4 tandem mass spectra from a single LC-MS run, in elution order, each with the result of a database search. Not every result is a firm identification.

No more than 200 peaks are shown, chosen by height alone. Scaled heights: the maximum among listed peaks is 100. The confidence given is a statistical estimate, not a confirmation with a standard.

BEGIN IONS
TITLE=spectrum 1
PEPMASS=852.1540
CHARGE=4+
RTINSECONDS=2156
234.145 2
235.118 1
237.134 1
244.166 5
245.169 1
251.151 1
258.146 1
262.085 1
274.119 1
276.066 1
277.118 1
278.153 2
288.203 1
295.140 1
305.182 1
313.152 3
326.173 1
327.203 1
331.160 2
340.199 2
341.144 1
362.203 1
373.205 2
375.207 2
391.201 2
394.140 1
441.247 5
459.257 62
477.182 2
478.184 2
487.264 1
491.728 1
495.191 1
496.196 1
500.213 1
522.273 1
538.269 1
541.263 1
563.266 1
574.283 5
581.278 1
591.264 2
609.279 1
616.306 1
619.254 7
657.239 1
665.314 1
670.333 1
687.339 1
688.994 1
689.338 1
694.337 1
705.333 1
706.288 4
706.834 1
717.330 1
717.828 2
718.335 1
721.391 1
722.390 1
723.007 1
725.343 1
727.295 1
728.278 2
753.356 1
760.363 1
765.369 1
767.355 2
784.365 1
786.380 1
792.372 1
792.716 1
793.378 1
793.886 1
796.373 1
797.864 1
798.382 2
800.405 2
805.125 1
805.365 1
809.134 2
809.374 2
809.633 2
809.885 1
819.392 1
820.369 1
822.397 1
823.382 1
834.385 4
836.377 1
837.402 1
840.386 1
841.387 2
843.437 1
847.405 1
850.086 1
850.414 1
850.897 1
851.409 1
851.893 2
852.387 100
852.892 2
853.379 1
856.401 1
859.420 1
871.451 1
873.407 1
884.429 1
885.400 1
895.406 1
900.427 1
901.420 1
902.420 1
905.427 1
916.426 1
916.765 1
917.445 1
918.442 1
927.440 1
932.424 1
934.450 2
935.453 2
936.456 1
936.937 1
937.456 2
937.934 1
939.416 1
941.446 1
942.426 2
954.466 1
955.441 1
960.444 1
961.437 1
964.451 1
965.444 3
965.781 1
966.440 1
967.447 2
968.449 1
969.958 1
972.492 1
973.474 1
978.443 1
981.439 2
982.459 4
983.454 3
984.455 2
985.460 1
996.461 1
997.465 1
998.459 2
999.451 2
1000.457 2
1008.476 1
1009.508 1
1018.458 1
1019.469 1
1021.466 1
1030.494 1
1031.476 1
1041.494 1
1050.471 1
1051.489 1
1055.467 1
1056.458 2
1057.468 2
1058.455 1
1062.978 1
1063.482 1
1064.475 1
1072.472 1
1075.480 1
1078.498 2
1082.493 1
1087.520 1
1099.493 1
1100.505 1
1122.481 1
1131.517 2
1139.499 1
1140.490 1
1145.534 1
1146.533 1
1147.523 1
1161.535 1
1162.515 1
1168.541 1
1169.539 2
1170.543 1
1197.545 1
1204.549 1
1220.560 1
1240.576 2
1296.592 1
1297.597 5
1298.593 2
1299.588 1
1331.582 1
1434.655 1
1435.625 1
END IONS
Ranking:
* TAPNKFEALATHDTM[+15.9949]VEVHGALN[+0.9840]TIAC[+57.0215]SMMK: low, 50%
* other: low, 50%
Neutral mass: 3404.587 Da
Matched peaks:
* 1297.597 = y12
* 965.444 = y26³⁺
* 1056.458 = y9
* 1240.576 = y11
* 1298.593 = y12 M+1
* 1169.539 = y10
* 1131.517 = y20²⁺
* 278.153 = y2
* 717.828 = y13²⁺
* 767.355 = y14²⁺
* 1057.468 = y9 M+1
* 809.134 = y29⁴⁺
* 841.387 = y7 M+1
* 1078.498 = y29³⁺
* 1434.655 = y13
* 840.386 = y7
* 916.426 = y25³⁺
* 718.335 = y13²⁺ M+1
* 1299.588 = y12 M+2
* 917.445 = b26³⁺
* 1062.978 = y19²⁺
* 859.420 = b8
* 822.397 = b23³⁺
* 965.781 = y26³⁺ M+1
* 1170.543 = y10 M+1
* 823.382 = y15-NH3²⁺
* 522.273 = b10²⁺
* 1063.482 = y19²⁺ M+1
* 936.937 = b17²⁺
* 873.407 = y24³⁺
* 727.295 = y6
* 996.461 = y18-H2O²⁺
* 916.765 = y25³⁺ M+1
* 1122.481 = y20-H2O²⁺

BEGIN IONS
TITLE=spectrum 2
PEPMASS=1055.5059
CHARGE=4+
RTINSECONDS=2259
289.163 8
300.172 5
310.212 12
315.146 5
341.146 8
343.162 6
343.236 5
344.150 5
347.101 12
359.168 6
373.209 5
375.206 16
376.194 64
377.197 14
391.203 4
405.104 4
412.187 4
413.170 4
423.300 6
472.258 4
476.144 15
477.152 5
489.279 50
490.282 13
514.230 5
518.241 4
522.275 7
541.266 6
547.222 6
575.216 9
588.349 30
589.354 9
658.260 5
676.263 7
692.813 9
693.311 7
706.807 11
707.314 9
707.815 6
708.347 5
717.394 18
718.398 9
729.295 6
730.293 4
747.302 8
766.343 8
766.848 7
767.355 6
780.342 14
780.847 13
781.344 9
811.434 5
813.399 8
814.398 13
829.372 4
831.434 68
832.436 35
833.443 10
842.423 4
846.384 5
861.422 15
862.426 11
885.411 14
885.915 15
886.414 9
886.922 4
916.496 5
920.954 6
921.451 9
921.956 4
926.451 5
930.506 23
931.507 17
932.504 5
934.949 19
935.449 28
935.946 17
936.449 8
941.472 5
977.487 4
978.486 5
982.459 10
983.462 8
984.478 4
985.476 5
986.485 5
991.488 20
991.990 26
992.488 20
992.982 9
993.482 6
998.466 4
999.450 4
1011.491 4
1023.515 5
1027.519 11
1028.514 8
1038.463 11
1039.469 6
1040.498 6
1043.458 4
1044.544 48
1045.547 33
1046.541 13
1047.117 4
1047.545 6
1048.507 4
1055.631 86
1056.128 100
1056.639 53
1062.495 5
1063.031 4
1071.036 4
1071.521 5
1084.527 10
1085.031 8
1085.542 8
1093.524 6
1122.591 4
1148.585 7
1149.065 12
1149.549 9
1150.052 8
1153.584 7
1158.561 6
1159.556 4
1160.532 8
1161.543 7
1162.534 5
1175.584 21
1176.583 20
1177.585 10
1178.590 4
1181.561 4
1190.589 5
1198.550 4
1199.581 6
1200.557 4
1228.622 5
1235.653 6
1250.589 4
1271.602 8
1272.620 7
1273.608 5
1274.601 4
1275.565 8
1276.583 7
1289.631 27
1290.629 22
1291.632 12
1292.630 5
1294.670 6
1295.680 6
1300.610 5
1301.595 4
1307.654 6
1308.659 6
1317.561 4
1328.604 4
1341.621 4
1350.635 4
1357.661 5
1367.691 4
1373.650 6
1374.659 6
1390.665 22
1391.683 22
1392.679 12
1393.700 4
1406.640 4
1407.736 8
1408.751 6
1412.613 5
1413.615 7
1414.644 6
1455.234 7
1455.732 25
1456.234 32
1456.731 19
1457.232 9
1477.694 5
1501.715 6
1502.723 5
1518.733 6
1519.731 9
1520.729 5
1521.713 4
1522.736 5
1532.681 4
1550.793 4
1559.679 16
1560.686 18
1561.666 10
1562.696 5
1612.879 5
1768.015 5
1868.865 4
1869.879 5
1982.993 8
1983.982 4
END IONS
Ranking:
* AC[+57.0215]DEVTAGKLDDHFPLVIWQ[+0.9840]TGSGTQTNMNVNEVISNR via the M+1 peak: low, 55%
* AC[+57.0215]DEVTAGKLDDHFPLVIWQTGSGTQTNMNVNEVISNR via the M+2 peak: very low, 35%
Either deamidation, or the instrument picked a heavier isotope.
Neutral mass: 4217.994 Da (M+1 peak)
Matched peaks (best match):
* 831.434 = y7
* 376.194 = y3
* 489.279 = y4
* 1044.544 = y9
* 832.436 = y7 M+1
* 1045.547 = y9 M+1
* 588.349 = y5
* 935.449 = b17²⁺ M+1
* 1289.631 = y11
* 991.990 = b18²⁺ M+1
* 930.506 = y8
* 1390.665 = y12
* 1290.629 = y11 M+1
* 1175.584 = y10
* 992.488 = b18²⁺ M+2
* 1176.583 = y10 M+1
* 991.488 = b18²⁺
* 934.949 = b17²⁺
* 717.394 = y6
* 1560.686 = b14 M+1
* 935.946 = b17²⁺ M+2
* 931.507 = y8 M+1
* 1559.679 = b14
* 476.144 = b4
* 885.915 = b16²⁺ M+1
* 885.411 = b16²⁺
* 780.342 = b14²⁺
* 377.197 = y3 M+1
* 1046.541 = y9 M+2
* 814.398 = y7-NH3
* 490.282 = y4 M+1
* 780.847 = b14²⁺ M+1
* 310.212 = int PLV
* 347.101 = b3
* 1291.632 = y11 M+2
* 1149.065 = b20²⁺
* 706.807 = b13²⁺
* 1027.519 = y9-NH3
* 1177.585 = y10 M+2
* 1084.527 = b19²⁺
* 833.443 = y7 M+2
* 886.414 = b16²⁺ M+2
* 707.314 = b13²⁺ M+1
* 992.982 = b18²⁺ M+3
* 1519.731 = y13 M+1
* 589.354 = y5 M+1
* 781.344 = b14²⁺ M+2
* 718.398 = y6 M+1
* 575.216 = b5
* 1028.514 = y9-NH3 M+1
* 289.163 = y2
* 747.302 = b7
* 1085.031 = b19²⁺ M+1
* 1160.532 = b11
* 1271.602 = b23²⁺
* 1275.565 = b12
* 936.449 = b17²⁺ M+3
* 1085.542 = b19²⁺ M+2
* 676.263 = b6
* 1413.615 = b13 M+1
* 1161.543 = b11 M+1
* 1373.650 = y12-NH3
* 1518.733 = y13
* 1199.581 = b21²⁺
* 423.300 = int PLVI
* 359.168 = y3-NH3
* 1047.545 = y9 M+3
* 343.162 = int VNE
* 1374.659 = y12-NH3 M+1
* 1414.644 = b26²⁺
* 729.295 = b7-H2O
* 1158.561 = y10-NH3
* 707.815 = b13²⁺ M+2
* 547.222 = a5
* 1501.715 = y13-NH3
* 1412.613 = b13
* 1292.630 = y11 M+3
* 1520.729 = y13 M+2
* 932.504 = y8 M+2
* 1869.879 = b17 M+1
* 1502.723 = y13-NH3 M+1
* 658.260 = b6-H2O
* 300.172 = int IW
* 1350.635 = b25²⁺
* 1341.621 = b25-H2O²⁺
* 1178.590 = y10 M+3
* 1159.556 = y10-NH3 M+1
* 1868.865 = b17
* 472.258 = y4-NH3
* 730.293 = b7-H2O M+1
* 886.922 = b16²⁺ M+3

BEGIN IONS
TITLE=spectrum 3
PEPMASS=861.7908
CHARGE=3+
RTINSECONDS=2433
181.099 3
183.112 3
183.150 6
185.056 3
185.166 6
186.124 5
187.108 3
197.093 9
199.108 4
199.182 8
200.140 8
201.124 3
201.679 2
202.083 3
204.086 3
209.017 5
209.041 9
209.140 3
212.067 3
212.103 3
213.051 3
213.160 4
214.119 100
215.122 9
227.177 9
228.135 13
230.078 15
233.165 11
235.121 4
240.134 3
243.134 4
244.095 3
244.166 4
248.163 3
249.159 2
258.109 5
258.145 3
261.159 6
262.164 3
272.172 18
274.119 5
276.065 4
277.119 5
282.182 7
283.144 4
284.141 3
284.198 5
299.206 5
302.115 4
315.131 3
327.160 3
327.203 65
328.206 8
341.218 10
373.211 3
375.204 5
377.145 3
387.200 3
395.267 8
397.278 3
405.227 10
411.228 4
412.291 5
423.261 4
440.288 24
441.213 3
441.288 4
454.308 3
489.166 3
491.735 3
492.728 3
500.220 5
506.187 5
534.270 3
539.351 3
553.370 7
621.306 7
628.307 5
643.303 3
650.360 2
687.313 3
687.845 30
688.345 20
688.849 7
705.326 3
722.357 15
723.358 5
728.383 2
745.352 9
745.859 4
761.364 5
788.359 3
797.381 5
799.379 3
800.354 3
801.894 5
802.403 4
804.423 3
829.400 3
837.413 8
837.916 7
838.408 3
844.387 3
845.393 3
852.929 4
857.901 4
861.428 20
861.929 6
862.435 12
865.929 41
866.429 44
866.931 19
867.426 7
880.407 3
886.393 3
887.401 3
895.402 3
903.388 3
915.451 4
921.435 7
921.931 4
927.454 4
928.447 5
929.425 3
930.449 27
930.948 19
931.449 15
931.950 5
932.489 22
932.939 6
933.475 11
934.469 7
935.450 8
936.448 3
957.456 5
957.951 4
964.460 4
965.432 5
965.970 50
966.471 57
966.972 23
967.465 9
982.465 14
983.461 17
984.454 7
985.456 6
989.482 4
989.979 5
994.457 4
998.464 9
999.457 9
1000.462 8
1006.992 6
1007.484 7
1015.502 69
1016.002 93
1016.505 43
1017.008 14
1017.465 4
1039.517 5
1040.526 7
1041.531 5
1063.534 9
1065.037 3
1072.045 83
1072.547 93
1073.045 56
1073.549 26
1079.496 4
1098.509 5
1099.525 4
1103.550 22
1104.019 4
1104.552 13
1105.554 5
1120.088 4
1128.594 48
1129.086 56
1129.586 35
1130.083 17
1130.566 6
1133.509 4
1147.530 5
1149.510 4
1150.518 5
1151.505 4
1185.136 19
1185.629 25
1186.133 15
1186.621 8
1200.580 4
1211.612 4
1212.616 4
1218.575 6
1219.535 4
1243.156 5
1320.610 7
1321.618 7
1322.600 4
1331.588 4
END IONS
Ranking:
* VNIIIVAEGALDRDGNPITSEMVR via the M+1 peak: very high, 99%
Modified residues: none
Calculated mass: 2581.3534 Da
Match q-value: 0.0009
Neutral mass: 2582.351 Da (M+1 peak)
Order taken from the database: V1-N2, G15-N16, P17-I18, M22-R24
Matched peaks:
* 214.119 = b2
* 1072.547 = y20²⁺ M+1
* 1016.002 = y19²⁺ M+1
* 1072.045 = y20²⁺
* 1015.502 = y19²⁺
* 327.203 = b3
* 966.471 = y18²⁺ M+1
* 1129.086 = y21²⁺ M+1
* 1073.045 = y20²⁺ M+2
* 965.970 = y18²⁺
* 1128.594 = y21²⁺
* 866.429 = y16²⁺ M+1
* 1016.505 = y19²⁺ M+2
* 865.929 = y16²⁺
* 1129.586 = y21²⁺ M+2
* 687.845 = y12²⁺
* 930.449 = y17²⁺
* 1073.549 = y20²⁺ M+3
* 1185.629 = y22²⁺ M+1
* 440.288 = b4
* 966.972 = y18²⁺ M+2
* 932.489 = y8
* 1103.550 = y10
* 688.345 = y12²⁺ M+1
* 866.931 = y16²⁺ M+2
* 930.948 = y17²⁺ M+1
* 1185.136 = y22²⁺
* 1130.083 = y21²⁺ M+3
* 931.449 = y17²⁺ M+2
* 722.357 = y6
* 1186.133 = y22²⁺ M+2
* 1017.008 = y19²⁺ M+3
* 228.135 = int NI
* 1104.552 = y10 M+1
* 405.227 = y3
* 341.218 = int NII
* 197.093 = b2-NH3
* 227.177 = int II
* 215.122 = b2 M+1
* 1063.534 = y20-NH3²⁺
* 745.352 = y13²⁺
* 199.182 = int II-CO
* 328.206 = b3 M+1
* 837.413 = y15²⁺
* 200.140 = int NI-CO
* 867.426 = y16²⁺ M+3
* 553.370 = b5
* 921.435 = y17-H2O²⁺
* 688.849 = y12²⁺ M+2
* 621.306 = y5
* 837.916 = y15²⁺ M+1
* 185.166 = int IV-CO
* 1006.992 = y19-NH3²⁺
* 1218.575 = y11
* 412.291 = a4
* 801.894 = y14²⁺
* 931.950 = y17²⁺ M+3
* 1105.554 = y10 M+2
* 258.109 = int AEG
* 299.206 = a3
* 186.124 = a2
* 957.456 = y18-NH3²⁺
* 723.358 = y6 M+1
* 284.198 = int IVA
* 802.403 = y14²⁺ M+1
* 441.288 = b4 M+1
* 1120.088 = y21-NH3²⁺
* 423.261 = b4-NH3
* 1200.580 = y11-H2O
* 213.160 = int IV
* 921.931 = y17-H2O²⁺ M+1
* 957.951 = y18-NH3²⁺ M+1
* 915.451 = y8-NH3
* 745.859 = y13²⁺ M+1
* 705.326 = y6-NH3
* 534.270 = y4
* 212.103 = int NP

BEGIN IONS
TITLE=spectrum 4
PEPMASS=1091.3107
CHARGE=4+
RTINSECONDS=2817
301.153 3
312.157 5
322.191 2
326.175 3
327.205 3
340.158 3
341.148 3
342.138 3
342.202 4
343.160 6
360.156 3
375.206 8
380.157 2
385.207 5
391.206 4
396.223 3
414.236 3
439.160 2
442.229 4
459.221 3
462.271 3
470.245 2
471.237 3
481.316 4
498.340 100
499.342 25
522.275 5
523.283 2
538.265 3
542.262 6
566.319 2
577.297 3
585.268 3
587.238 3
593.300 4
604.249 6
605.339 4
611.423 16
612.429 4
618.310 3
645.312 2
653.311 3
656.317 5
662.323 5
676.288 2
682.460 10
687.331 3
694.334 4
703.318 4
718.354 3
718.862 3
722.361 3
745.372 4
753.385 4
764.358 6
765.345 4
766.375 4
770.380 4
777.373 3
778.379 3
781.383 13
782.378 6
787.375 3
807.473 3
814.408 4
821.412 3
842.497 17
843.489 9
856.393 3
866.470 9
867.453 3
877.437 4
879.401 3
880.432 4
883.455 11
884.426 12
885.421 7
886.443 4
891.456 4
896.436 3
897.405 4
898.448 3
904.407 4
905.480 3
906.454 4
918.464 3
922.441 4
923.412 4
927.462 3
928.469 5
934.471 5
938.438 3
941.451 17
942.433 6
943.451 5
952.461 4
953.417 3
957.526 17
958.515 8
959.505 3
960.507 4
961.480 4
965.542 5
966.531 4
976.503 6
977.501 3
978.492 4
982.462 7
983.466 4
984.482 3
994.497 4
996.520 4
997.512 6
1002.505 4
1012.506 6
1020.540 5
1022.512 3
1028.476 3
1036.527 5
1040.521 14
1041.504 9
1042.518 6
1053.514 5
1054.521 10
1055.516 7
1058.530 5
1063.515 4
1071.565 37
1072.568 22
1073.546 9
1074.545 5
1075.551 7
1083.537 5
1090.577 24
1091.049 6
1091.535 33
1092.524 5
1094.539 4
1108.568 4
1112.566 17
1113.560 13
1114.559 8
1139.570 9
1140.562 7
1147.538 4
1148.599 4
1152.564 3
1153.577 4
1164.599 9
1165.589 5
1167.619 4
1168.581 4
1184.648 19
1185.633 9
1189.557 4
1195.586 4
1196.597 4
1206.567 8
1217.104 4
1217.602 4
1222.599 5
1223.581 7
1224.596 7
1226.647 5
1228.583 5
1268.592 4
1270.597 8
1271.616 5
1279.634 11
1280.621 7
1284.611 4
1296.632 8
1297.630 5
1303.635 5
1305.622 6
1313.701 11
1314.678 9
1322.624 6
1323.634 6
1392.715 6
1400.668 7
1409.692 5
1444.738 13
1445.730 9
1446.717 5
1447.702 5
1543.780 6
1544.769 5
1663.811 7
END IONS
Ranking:
* GDVLGPNQPVDMVLLDIPPM[+15.9949]KDALDGVVMELNDC[+57.0215]ALPLLR via the M+3 peak: moderate, 75%
* other: very low, 25%
Neutral mass: 4361.214 Da (M+3 peak)
Matched peaks:
* 498.340 = y4
* 1071.565 = y9
* 499.342 = y4 M+1
* 1072.568 = y9 M+1
* 1184.648 = y10
* 1112.566 = y20-H2O²⁺
* 957.526 = y8
* 842.497 = y7
* 611.423 = y5
* 1444.738 = y12
* 781.383 = b8
* 1313.701 = y11
* 682.460 = y6
* 1054.521 = y9-NH3
* 1445.730 = y12 M+1
* 1206.567 = b12-NH3
* 1055.516 = y9-NH3 M+1
* 1223.581 = b12
* 1663.811 = b16
* 1322.624 = b13
* 1323.634 = b13 M+1
* 343.160 = int LND
* 764.358 = b8-NH3
* 1543.780 = y13
* 1305.622 = b13-NH3
* 542.262 = int PVDMV
* 385.207 = b4
* 312.157 = int PVD
* 342.202 = int LLD
* 753.385 = a8
* 612.429 = y5 M+1
* 442.229 = b5
* 481.316 = y4-NH3
* 1167.619 = y10-NH3
* 960.507 = b10-H2O M+1
* 360.156 = int VME
* 959.505 = b10-H2O
* 585.268 = int PPM[+15.9949]KD
* 414.236 = a5
* 340.158 = int PNQ
* 470.245 = int PPM[+15.9949]K

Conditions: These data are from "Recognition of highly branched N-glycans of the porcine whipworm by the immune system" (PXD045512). This one is from Trichuris suis. Digestion: trypsin. MS instrument: Q Exactive.